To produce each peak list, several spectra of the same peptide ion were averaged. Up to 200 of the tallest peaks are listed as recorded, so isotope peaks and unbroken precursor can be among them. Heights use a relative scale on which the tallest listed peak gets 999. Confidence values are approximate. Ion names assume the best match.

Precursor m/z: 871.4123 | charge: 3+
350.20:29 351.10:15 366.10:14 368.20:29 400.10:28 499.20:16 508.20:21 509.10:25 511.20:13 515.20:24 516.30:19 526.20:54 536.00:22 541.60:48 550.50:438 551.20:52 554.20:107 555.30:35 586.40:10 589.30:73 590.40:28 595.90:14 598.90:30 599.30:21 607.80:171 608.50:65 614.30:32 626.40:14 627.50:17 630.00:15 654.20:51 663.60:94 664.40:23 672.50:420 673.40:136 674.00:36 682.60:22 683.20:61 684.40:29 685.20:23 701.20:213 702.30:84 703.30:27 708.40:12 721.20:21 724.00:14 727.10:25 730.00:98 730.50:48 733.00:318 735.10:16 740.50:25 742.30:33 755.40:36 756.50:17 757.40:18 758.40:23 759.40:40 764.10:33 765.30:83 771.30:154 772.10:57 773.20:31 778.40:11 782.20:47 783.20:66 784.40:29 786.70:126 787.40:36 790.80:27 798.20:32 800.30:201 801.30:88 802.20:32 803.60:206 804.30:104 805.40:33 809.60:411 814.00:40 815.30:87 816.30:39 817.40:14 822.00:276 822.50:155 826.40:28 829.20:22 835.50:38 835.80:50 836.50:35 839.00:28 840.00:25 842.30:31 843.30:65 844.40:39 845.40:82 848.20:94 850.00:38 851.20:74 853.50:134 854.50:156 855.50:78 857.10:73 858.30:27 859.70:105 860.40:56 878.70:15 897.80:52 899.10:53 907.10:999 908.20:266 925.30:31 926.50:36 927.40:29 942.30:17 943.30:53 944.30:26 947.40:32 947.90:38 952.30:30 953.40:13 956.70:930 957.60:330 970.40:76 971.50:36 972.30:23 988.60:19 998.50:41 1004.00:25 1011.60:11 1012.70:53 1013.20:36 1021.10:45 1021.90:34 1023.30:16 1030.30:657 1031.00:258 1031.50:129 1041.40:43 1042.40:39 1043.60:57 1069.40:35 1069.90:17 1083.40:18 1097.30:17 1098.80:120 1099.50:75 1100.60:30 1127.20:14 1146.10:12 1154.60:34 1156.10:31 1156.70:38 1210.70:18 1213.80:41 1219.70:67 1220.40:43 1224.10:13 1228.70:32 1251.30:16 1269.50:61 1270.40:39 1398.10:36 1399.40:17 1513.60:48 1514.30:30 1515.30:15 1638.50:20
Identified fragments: 589.30 (y5), 815.30 (y7), 1099.50 (y9), 550.50 (y9^2), 607.80 (y10^2), 672.50 (y11^2), 730.00 (y12^2), 786.70 (y13^2), 822.00 (y14^2), 907.10 (y16^2), 956.70 (y17^2), 1030.30 (y18^2), 1098.80 (y19^2), 733.00 (y19^3), 771.30 (y20^3), 809.60 (y21^3), 554.20 (b5), 701.20 (b6), 800.30 (b7), 970.40 (b9), 1041.40 (b10), 1154.60 (b11), 1269.50 (b12), 1513.60 (b14), 663.60 (y11-H2O^2), 555.30 (b5+i), 590.40 (y5+i), 702.30 (b6+i), 801.30 (b7+i), 816.30 (y7+i), 971.50 (b9+i), 1100.60 (y9+i), 1270.40 (b12+i)
Peptide candidates: {"ADDDHFVGLAIDEDRQPELTAER": "99%"}
Modified residues: none
Molecular formula: C110H170N32O42
Bond coverage: 14 of 22
Residues the ladder does not order: A1-D2, G8-L9, R15-Q16, P17-E18, L19-R23

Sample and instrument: Source organism: Escherichia coli. Fragmentation used: CID. Fragment tolerance: 0.5 m/z.